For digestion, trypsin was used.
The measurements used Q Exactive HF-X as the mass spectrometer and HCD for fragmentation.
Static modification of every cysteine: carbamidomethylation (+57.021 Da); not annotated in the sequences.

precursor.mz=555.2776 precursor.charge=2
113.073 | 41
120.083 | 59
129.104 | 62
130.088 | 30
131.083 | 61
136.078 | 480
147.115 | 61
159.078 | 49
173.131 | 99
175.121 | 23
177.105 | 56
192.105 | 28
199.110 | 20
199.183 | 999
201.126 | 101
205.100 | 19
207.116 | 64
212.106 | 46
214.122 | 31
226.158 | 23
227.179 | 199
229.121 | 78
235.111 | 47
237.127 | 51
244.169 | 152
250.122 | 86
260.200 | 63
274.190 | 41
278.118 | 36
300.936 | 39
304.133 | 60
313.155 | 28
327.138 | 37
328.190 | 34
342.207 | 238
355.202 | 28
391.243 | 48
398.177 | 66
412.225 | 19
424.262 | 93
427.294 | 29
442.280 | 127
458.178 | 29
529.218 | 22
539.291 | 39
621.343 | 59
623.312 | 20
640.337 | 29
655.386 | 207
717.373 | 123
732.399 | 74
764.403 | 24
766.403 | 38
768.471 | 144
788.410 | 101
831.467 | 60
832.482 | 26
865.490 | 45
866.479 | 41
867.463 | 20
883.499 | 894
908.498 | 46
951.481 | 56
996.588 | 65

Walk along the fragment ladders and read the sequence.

The precursor's neutral mass is 1108.541 Da, given m/z 555.2776 and charge 2+.

Series: y; read from: C-terminus; start: water plus a proton (19.018):
y1 147.115: +128.097 = K
y2 260.200: +113.085 = L/I
y3 391.243: +131.043 = M
y5 717.373: +326.130 = possibly Y + Y
y6 788.410: +71.037 = A
y7 951.481: +163.071 = Y
Last y ion to MH+: 158.07 = perhaps A + S, or G + T (order unknown)

These steps get as far as [158.07]YA[326.130]MLK, leaving the gaps open. Each L may be isoleucine.

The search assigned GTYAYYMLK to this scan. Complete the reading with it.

- GT: calculated 158.069, observed 158.07
- YY: calculated 326.127, observed 326.130
Calculated mass 1108.526 Da; observed 1108.541 Da.

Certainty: very high
Fragment assignments: 129.10 is y1-H2O, 130.09 is y1-NH3, 131.08 is a2, 136.08 is Y immonium, 147.12 is y1, 159.08 is b2, 260.20 is y2, 304.13 is b3-H2O, 391.24 is y3, 717.37 is y5, 788.41 is y6, 951.48 is y7
Probably mixed in: LIDIVNPTPK, charge 2, m/z 555.34; its peaks: 227.18 is b2, 244.17 is y2, 342.21 is b3, 655.39 is y6, 768.47 is y7, 883.50 is y8, 996.59 is y9